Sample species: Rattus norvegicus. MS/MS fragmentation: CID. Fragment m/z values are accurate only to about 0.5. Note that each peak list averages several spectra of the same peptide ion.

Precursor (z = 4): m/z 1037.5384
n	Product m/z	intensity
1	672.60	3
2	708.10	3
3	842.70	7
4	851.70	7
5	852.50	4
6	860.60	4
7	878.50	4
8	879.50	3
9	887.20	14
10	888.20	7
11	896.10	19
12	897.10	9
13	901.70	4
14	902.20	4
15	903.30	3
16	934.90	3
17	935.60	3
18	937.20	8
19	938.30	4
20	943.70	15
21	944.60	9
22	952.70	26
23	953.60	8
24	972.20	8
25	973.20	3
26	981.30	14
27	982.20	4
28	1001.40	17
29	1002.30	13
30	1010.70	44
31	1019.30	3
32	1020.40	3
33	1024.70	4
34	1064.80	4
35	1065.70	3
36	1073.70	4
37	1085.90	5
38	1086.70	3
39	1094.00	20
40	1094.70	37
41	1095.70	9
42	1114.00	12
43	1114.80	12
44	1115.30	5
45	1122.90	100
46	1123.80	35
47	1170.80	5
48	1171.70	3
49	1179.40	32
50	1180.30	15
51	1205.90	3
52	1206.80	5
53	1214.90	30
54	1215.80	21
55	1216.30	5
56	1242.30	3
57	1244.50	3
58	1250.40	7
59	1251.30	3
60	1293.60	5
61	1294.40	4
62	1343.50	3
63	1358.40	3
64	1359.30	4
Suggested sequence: EQNGDNLVHAAIVAESAAIGNAEANAFSVLQHLLGAGPHIK
How sure: strong, 90%
Elemental formula: C181H288N54O58
Intensity explained: 39%
Cleavages seen: 8 of 40
From protein: Cytochrome b-c1 complex subunit 2, mitochondrial (Uqcrc2, P32551)
Position in protein: 259-299
Stretches of unproven order: E1-A14, E15-S16, N21-A22, A24-K41
Peak assignments: b18++ (896.10), y18++ (937.20), b19++ (952.70), b20-H2O++ (972.20), b20++ (981.30), b22++ (1073.70), y21++ (1094.00), y22++ (1122.90), y23++ (1179.40), y24++ (1214.90), y25++ (1250.40), y27++ (1358.40)